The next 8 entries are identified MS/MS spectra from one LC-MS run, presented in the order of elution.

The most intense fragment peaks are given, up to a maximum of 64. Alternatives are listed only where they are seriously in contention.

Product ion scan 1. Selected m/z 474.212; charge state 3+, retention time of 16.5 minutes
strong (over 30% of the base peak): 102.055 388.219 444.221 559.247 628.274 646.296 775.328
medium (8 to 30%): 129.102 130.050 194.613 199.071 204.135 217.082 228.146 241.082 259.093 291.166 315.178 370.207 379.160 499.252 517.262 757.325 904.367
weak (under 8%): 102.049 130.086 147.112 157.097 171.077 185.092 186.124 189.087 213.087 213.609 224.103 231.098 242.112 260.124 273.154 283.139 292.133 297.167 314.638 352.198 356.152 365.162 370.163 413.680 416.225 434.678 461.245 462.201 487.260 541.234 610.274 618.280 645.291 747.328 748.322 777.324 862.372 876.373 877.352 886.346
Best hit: RASEDSEEEPSGK
P(correct): 99%
Modified residues: none
Elemental formula: C55H89N17O27
Protein match: MICAL-like protein 2 (MICALL2, Q8IY33)
Species: Homo sapiens
Peaks accounted for: 102.055 imm. E | 129.102 y1-18 | 130.086 y1-17 | 147.112 y1 | 157.097 internal PS-28 | 185.092 internal PS | 186.124 y2-18 | 189.087 internal SE-28 | 194.613 y4^2 | 199.071 internal SE-18 | 204.135 y2 | 213.609 b4-18^2 | 217.082 internal SE | 224.103 internal PSG-18 | 228.146 b2 | 231.098 internal EE-28 | 241.082 internal EE-18 | 242.112 internal PSG | 259.093 internal EE | 273.154 y3-18 | 291.166 y3 | 297.167 b3-18 | 314.638 b6-18^2 | 315.178 b3 | 370.207 y4-18 | 379.160 b7-18^2 | 388.219 y4 | 416.225 a4 | 444.221 b4 | 499.252 y5-18 | 517.262 y5 | 541.234 b5-18 | 559.247 b5 | 628.274 b6-18 | 747.328 a7 | 775.328 b7 | 862.372 y8 | 876.373 a8 | 886.346 b8-18 | 904.367 b8

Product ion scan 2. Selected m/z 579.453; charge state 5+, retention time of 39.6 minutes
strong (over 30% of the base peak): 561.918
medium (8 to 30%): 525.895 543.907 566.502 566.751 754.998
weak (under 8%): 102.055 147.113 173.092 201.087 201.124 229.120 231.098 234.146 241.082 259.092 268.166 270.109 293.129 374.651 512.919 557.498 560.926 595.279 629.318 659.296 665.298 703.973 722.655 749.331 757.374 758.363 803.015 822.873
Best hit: VEEEGSPGDPDHEASTQGRTC[Carbamidomethyl]GPEHSK
P(correct): 90%
Modified residues: carbamidomethylation on C21
Elemental formula: C115H177N37O49S
Protein match: Opioid growth factor receptor (OGFR, Q9NZT2)
Species: Homo sapiens
Peaks accounted for: 102.055 imm. E | 147.113 y1 | 201.124 a2 | 229.120 b2 | 234.146 y2 | 665.298 y18^3 | 722.655 y20^3 | 754.998 y21^3 | 758.363 y14^2 | 803.015 y23^3 | 822.873 y15^2

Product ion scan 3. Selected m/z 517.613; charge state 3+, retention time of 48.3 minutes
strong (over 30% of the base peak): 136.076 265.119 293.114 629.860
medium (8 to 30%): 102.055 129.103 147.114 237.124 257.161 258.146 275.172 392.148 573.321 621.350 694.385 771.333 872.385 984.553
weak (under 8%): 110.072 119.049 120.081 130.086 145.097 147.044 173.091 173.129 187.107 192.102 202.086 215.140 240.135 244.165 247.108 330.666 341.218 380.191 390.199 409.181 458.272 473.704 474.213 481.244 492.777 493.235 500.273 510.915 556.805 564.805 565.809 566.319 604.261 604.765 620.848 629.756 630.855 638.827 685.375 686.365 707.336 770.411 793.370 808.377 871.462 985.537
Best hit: YEITEQRKIDQK
P(correct): 99%
Modified residues: none
Elemental formula: C67H111N19O23
Protein match: Large ribosomal subunit protein eL6 (RPL6, Q02878)
Species: Homo sapiens
Peaks accounted for: 102.055 imm. E | 129.103 y1-18 | 130.086 y1-17 | 136.076 imm. Y | 147.114 y1 | 215.140 internal IT | 257.161 y2-18 | 258.146 y2-17 | 265.119 a2 | 275.172 y2 | 293.114 b2 | 390.199 y3 | 458.272 y7^2 | 564.805 y9-17^2 | 573.321 y9^2 | 620.848 y10-18^2 | 621.350 y10-17^2 | 629.860 y10^2 | 638.827 b10^2 | 685.375 y11-18^2 | 694.385 y11^2

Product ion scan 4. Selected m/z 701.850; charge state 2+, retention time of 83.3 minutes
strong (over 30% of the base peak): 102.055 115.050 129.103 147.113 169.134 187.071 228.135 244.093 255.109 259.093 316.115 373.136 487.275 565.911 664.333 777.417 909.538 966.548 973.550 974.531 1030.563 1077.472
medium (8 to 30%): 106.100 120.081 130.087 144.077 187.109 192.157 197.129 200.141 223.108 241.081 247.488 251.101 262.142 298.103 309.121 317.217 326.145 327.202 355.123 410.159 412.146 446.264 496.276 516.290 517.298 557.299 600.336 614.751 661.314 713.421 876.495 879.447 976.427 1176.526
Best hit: GGEEGPVLM[Oxidation]AEAVK
P(correct): 99%
Modified residues: oxidation on M9
Elemental formula: C59H99N15O22S
Protein match: Unconventional myosin-Ia (MYO1A, Q9UBC5)
Species: Homo sapiens
Peaks accounted for: 102.055 imm. E | 115.050 b2 | 129.103 y1-18 | 130.087 y1-17 | 147.113 y1 | 169.134 internal PV-28 | 187.071 internal GE | 197.129 internal PV | 241.081 internal EE-18 | 244.093 b3 | 259.093 internal EE | 298.103 internal GEE-18 | 316.115 internal GEE | 317.217 y3 | 355.123 b4-18 | 373.136 b4 | 412.146 b5-18 | 446.264 y4 | 487.275 y9^2 | 517.298 y5 | 600.336 y6-64 | 664.333 y6 | 713.421 y7-64 | 777.417 y7 | 876.495 y8 | 909.538 y9-64 | 973.550 y9 | 1030.563 y10

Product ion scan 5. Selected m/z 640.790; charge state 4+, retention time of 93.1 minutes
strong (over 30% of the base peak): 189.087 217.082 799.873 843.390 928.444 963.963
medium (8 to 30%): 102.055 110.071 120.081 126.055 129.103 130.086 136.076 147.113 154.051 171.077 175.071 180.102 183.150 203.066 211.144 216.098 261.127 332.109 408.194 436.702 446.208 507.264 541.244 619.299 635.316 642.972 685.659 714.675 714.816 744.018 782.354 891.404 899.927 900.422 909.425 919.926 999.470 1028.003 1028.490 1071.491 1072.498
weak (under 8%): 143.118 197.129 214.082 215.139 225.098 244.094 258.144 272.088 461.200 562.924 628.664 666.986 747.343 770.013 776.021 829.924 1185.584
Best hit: SEDSSGAAGLSGLHRTYSQDC[Carbamidomethyl]SFK
P(correct): 99%
Modified residues: carbamidomethylation on C21
Elemental formula: C105H162N32O41S
Protein match: Protein polybromo-1 (PBRM1, Q86U86)
Species: Homo sapiens
Peaks accounted for: 102.055 imm. E | 110.071 imm. H | 120.081 imm. F | 129.103 y1-18 | 130.086 y1-17 | 136.076 imm. Y | 147.113 y1 | 175.071 internal SS | 189.087 a2 | 203.066 internal DS | 216.098 internal SQ | 217.082 b2 | 244.094 internal QD | 258.144 internal GLS | 332.109 b3 | 541.244 y4 | 619.299 y16^3 | 642.972 y17^3 | 685.659 y19^3 | 714.675 y20^3 | 714.816 y11^2 | 799.873 y13^2 | 843.390 y14^2 | 891.404 y15-17^2 | 899.927 y15^2 | 900.422 y15^2 M+1 | 919.926 y16-17^2 | 928.444 y16^2 | 963.963 y17^2 | 999.470 y18^2 | 1028.003 y19^2 | 1071.491 y20^2

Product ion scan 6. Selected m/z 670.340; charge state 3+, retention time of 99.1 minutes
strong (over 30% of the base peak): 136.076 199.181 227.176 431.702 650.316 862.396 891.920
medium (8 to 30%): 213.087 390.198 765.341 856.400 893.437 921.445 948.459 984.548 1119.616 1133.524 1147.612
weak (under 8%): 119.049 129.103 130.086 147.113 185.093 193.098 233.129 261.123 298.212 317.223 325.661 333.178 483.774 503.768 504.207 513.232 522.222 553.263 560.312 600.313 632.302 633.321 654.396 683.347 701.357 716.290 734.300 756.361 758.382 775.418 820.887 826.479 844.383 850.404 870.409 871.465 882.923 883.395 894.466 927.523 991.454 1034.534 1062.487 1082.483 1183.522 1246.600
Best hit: LLAAERATTGYPDPYGGEK
P(correct): 99%
Modified residues: none
Elemental formula: C89H137N23O30
Protein match: Epiplakin (EPPK1, P58107)
Species: Homo sapiens
Peaks accounted for: 129.103 y1-18 | 130.086 y1-17 | 136.076 imm. Y | 147.113 y1 | 185.093 internal PD-28 | 199.181 a2 | 213.087 internal PD | 227.176 b2 | 233.129 internal YP-28 | 261.123 internal YP | 298.212 b3 | 325.661 y6^2 | 333.178 y3 | 390.198 y4 | 431.702 y8^2 | 483.774 b10-18^2 | 504.207 internal PYGGE | 513.232 y9^2 | 553.263 y5 | 632.302 y6-18 | 650.316 y6 | 654.396 b6 | 756.361 y14^2 | 765.341 y7 | 820.887 y15^2 | 826.479 b8 | 844.383 y8-18 | 856.400 y16^2 | 862.396 y8 | 891.920 y17^2 | 927.523 b9 | 948.459 y18^2 | 984.548 b10 | 1082.483 y10 | 1119.616 a11 | 1147.612 b11 | 1183.522 y11

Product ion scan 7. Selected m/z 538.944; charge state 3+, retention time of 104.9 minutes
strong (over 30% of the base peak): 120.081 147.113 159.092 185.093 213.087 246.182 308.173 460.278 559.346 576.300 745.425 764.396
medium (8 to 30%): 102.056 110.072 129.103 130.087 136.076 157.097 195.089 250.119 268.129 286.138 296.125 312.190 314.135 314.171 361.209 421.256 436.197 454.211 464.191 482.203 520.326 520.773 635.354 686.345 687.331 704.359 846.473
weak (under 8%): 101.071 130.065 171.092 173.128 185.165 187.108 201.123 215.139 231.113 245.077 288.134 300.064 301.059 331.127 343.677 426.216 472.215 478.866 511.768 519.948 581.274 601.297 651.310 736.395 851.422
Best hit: GHIIVDEFQNTN[Deamidated]VK
P(correct): 98%
Modified residues: deamidation on N12
Elemental formula: C71H111N19O24
Protein match: Glutathione reductase, mitochondrial (GSR, P00390)
Species: Homo sapiens
Peaks accounted for: 101.071 imm. Q | 102.056 imm. E | 110.072 imm. H | 120.081 imm. F | 129.103 y1-18 | 130.087 y1-17 | 147.113 y1 | 195.089 b2 | 245.077 internal DE | 246.182 y2 | 308.173 b3 | 331.127 internal NTN[Deamidated] | 343.677 y6-18^2 | 361.209 y3 | 421.256 b4 | 426.216 y7^2 | 520.326 b5 | 576.300 y5 | 635.354 b6 | 686.345 y6-18 | 687.331 y6-17 | 704.359 y6 | 764.396 b7 | 851.422 y7

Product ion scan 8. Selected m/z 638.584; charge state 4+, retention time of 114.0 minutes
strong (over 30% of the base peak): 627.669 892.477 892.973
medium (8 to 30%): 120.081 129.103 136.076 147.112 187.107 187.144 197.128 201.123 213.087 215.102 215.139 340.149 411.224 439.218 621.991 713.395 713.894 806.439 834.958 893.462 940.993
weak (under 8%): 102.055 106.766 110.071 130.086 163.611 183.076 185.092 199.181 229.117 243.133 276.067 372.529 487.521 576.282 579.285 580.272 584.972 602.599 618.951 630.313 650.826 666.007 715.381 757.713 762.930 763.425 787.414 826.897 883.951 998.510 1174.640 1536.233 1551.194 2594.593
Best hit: ELDVVDPDGSVPVGLRQRNQTEK
P(correct): 90%
Modified residues: none
Elemental formula: C107H179N33O39
Protein match: Leiomodin-1 (LMOD1, P29536)
Species: Homo sapiens
Peaks accounted for: 102.055 a1 | 129.103 y1-18 | 130.086 y1-17 | 147.112 y1 | 185.092 internal DP-28 | 187.107 internal SV | 197.128 internal VP | 201.123 internal LD-28 | 213.087 internal DP | 215.102 internal DV | 215.139 a2 | 229.117 internal LD | 243.133 b2 | 340.149 b3-18 | 411.224 internal VVDP | 439.218 b4-18 | 627.669 y17^3 | 666.007 y18^3 | 713.395 y12^2 | 713.894 y12^2 M+1 | 762.930 y13^2 | 763.425 y13^2 M+1 | 806.439 y14^2 | 834.958 y15^2 | 883.951 y16-17^2 | 892.477 y16^2 | 892.973 y16^2 M+1 | 940.993 y17^2 | 998.510 y18^2

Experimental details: Sample species: Homo sapiens. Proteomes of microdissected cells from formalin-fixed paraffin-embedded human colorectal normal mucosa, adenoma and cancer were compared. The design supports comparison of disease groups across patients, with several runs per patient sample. Conditions of this sample: material: colorectal tissue, microdissected cells (FFPE); clinical group: normal mucosa. Digest: trypsin. The spectra were recorded with HCD fragmentation.